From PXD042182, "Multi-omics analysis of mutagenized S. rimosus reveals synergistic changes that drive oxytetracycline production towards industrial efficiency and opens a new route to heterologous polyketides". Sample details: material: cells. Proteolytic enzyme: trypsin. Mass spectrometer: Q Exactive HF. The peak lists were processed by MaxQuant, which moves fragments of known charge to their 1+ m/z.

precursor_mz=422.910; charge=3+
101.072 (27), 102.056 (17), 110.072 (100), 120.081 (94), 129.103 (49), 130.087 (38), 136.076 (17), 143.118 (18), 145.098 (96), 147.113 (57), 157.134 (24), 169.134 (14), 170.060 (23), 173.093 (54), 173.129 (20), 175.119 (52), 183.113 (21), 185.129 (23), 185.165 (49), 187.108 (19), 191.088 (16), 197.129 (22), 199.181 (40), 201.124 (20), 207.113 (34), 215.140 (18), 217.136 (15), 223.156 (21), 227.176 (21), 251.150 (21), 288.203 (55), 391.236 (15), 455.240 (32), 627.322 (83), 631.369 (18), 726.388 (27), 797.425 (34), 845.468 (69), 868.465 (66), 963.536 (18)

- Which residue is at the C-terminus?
  Residue: arginine (R).

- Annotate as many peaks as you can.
  175.119: y1 +R
288.203: y2 +L
627.322: y5 +SHD
726.388: y6 +V
797.425: y7 +A
868.465: y8 +A
173.093: b2 +TA
963.536: y9-H2O
145.098: a2
157.134: internal-AL-CO
185.129: internal-AL
187.108: internal-VS
199.181: internal-LL-CO
227.176: internal-LL
110.072: immonium H

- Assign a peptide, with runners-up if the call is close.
  TALLAAVSHDLR
Confidence: 99%

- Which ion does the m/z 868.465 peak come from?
  The peak at m/z 868.465 comes from y8, that is, the last 8 residues (AAVSHDLR), charge 1+.